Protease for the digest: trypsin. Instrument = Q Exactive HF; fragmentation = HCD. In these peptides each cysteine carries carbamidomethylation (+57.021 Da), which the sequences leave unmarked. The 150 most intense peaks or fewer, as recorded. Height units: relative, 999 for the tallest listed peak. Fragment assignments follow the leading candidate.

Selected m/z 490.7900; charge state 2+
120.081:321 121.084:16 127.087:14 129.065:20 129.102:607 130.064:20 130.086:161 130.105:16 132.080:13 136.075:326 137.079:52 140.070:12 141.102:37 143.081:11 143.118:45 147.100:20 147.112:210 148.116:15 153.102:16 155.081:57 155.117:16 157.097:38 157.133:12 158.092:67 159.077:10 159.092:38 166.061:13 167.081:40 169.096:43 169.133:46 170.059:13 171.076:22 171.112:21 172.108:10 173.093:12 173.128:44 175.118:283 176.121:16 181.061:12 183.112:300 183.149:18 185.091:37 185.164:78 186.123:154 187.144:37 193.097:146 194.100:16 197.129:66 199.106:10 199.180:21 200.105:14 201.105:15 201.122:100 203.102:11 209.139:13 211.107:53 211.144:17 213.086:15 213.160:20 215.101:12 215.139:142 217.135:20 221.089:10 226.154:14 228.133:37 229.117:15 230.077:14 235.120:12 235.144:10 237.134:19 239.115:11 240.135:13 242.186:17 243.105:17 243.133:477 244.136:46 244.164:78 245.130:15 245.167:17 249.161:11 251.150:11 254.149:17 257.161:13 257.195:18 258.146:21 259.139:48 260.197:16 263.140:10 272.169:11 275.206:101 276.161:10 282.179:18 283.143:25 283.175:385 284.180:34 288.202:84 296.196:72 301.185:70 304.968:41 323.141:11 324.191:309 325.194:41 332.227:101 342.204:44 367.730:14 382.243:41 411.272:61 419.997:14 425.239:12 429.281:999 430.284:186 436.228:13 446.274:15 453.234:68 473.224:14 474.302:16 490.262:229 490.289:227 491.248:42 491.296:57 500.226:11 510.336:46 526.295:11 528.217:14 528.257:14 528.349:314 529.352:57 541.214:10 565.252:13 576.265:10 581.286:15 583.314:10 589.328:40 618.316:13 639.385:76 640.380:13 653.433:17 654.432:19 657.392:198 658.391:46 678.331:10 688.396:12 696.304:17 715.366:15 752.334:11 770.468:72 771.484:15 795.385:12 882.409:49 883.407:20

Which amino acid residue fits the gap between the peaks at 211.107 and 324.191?
The gap amounts to 113.084; the matching residue is leucine or isoleucine (L/I) at residue mass 113.084.

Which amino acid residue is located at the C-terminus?
Residue: lysine (K).

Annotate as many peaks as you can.
129.102 is y1-H2O+; 130.086 is y1-NH3+; 130.105 is y1-H2O+ isotope; 147.112 is y1+; 148.116 is y1+ isotope; 183.112 is a2+; 193.097 is b2-H2O+; 194.100 is b2-H2O+ isotope; 211.107 is b2+; 254.149 is int VPG; 257.195 is y2-H2O+; 275.206 is y2+; 283.175 is int PGK; 284.180 is int PGK isotope; 296.196 is a3+; 324.191 is b3+; 325.194 is b3+ isotope; 332.227 is y3+; 342.204 is int VLE; 382.243 is int VPGK; 411.272 is y4-H2O+; 425.239 is a4+; 429.281 is y4+; 430.284 is y4+ isotope; 453.234 is b4+; 528.349 is y5+; 529.352 is y5+ isotope; 639.385 is y6-H2O+; 657.392 is y6+; 658.391 is y6+ isotope; 770.468 is y7+

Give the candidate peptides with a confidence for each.
1) [Gln->pyro-Glu]-QVLEVPGKK (99%)